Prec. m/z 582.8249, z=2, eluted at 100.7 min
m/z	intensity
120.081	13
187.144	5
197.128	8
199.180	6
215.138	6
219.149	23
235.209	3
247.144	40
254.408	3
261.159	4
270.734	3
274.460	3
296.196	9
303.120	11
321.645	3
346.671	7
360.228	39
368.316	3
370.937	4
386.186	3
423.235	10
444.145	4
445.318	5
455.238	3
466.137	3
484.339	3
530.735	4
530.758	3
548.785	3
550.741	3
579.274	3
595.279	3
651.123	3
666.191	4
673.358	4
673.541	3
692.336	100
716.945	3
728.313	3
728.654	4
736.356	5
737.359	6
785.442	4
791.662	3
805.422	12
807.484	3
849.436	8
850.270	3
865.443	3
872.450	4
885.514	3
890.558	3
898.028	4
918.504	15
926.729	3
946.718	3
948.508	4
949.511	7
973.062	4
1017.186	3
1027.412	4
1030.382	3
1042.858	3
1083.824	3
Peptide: VFLIPGDTFR
P(correct): 99%
Elemental formula: C56H85N13O14
Calculated mass: 1163.6339 Da
Mass error: +1.2 ppm
Bond coverage: 5 of 9
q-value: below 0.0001
Protein: SRP54-type proteins GTP-binding domain-containing protein (CHLRE_05g241450v5, A0A2K3DT85)
Position in protein: 193-202
Measured neutral mass: 1163.635 Da
Order not shown by the fragments: V1-F2, G6-D7, T8-R10
Explained peaks:
- 423.24: y3
- 595.28: y5
- 692.34: y6
- 346.67: y6 2+
- 805.42: y7
- 918.50: y8
- 247.14: b2
- 360.23: b3
- 219.15: a2
- 261.16: internal-FL
- 120.08: immonium F

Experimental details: Origin (species): Chlamydomonas reinhardtii. Experimental condition: material: soluble secretome of mating gametes; extract: SDS-PAGE gel slice, tryptic digest. The proteins had been digested by trypsin. Recorded on Orbitrap Fusion.